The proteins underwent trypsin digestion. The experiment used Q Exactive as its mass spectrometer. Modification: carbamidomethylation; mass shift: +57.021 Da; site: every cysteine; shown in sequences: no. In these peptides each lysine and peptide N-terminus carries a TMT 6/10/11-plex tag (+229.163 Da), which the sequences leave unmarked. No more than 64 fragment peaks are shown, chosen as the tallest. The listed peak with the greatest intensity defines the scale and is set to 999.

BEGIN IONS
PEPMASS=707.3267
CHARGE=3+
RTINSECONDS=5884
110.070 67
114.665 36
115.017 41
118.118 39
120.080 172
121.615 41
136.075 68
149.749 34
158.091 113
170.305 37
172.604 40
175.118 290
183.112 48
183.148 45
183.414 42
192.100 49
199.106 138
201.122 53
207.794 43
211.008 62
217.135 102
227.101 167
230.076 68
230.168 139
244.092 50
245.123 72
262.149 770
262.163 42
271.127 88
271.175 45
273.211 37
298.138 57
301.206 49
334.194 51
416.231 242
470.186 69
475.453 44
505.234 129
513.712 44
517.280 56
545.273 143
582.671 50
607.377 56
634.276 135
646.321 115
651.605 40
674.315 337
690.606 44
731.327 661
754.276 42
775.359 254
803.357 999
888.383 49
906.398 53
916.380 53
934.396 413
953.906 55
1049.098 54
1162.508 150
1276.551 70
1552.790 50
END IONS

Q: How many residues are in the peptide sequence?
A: 17 residues long.

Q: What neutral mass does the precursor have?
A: Neutral mass = 3 × (m/z − 1.00728) = 2118.958 Da.

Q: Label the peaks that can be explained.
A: b5 803.357 | y2 262.149 | y7 731.327 | b6 934.396 | b4 674.315 | y1 175.118 | a5 775.359 | b2 416.231 | internal-PE 227.101 | b8 1162.508 | b3 545.273 | whole tag 230.168 | internal-PE-28 199.106 | y6 634.276 | y5 505.234 | a4 646.321 | y1-17 158.091 | y2-17 245.123 | b9 1276.551 | internal-PEAGD 470.186 | internal-DN 230.076 | internal-PEA 298.138 | a3 517.280 | a6 906.398 | b6-18 916.380 | internal-AGD 244.092 | b1 301.206 | a1 273.211

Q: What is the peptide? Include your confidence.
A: ADEEEMLDNLPEAGDSR
Posterior probability: 0.99

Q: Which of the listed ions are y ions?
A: y1, y2, y5, y6 and y7.

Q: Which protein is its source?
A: Ubiquitin-conjugating enzyme E2 T (UBE2T, Q9NPD8), residues 157 to 173.

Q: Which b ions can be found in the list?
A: b1, b2, b3, b4, b5, b6, b8 and b9.